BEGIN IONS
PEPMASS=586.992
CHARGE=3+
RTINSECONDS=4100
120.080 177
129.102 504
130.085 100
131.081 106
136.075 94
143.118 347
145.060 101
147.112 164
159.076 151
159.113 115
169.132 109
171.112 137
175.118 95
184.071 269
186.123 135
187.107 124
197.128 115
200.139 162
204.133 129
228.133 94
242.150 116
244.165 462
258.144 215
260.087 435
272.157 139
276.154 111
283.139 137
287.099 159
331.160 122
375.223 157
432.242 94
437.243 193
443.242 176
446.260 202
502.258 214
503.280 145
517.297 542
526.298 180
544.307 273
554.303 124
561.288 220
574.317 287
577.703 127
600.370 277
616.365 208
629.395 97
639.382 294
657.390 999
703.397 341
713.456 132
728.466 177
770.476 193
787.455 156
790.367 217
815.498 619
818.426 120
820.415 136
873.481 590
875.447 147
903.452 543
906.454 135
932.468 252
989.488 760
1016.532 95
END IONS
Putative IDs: no peptide assigned

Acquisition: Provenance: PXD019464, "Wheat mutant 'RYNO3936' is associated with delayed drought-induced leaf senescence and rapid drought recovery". The sample analysed here came from Triticum aestivum. Conditions of this sample: material: leaf. Proteins were cut into peptides with trypsin. Measurements were performed with Orbitrap Fusion as the instrument.